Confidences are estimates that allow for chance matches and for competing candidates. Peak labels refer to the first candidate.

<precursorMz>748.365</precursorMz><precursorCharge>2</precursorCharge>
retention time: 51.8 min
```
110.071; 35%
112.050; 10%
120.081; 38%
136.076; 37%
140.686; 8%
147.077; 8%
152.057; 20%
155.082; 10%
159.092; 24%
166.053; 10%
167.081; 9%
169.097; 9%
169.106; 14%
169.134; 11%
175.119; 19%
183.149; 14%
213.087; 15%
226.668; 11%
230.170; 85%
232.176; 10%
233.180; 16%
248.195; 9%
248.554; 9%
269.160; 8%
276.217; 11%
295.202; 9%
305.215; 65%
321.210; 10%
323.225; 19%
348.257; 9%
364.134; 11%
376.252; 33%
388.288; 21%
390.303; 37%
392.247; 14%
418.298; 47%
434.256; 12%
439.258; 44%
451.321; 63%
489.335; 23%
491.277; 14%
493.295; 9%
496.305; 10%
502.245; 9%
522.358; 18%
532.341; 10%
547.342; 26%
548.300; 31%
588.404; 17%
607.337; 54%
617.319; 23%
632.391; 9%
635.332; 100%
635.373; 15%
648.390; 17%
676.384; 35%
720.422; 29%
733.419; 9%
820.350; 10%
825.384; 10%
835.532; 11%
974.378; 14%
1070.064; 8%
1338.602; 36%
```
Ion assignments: y_1 +K[+304.2071] (451.321), y_2 +A (522.358), y_4 +C[+45.9877]C[+45.9877] (820.350), b_1 +[+304.2071]-L (418.298), b_2 +E (547.342), b_3 +E (676.384), b_4 +C[+45.9877] (825.384), b_5 +C[+45.9877] (974.378), a_1 (390.303), a_3 (648.390), tag ion (305.215)
Interpretation: [+304.2071]-LEEC[+45.9877]C[+45.9877]AK[+304.2071] (prob. 99%)
Share of listed intensity explained: 25%
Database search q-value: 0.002
Protein: Albumin (ALB, P02769)
Species: Bos taurus
Cleavage: one end was not made by the enzyme
Order taken from the database: none

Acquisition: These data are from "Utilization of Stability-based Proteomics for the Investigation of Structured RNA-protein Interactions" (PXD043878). The sample was obtained from Homo sapiens. Conditions of this sample: strain: LNCaP; material: nuclear lysate. Digestion enzyme: trypsin. Tandem mass spectra were obtained on Orbitrap Exploris 480 by means of HCD fragmentation.